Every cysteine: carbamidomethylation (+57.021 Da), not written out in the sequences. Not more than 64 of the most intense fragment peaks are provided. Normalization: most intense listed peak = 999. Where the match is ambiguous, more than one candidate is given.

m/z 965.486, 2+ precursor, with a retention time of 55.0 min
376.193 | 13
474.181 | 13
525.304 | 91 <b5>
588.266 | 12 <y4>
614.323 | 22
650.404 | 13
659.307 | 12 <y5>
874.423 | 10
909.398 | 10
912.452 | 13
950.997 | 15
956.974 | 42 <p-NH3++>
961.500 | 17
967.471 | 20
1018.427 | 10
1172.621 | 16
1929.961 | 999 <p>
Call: LPADKQQEFLTAYYDK
Est. probability: 0.60
Could also be: none

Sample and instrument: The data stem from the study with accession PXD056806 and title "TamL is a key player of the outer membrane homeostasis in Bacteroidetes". The sample was sourced from Flavobacterium johnsoniae. The sample: medium: CYE medium. Digested with trypsin. Tandem mass spectra were obtained on timsTOF Pro.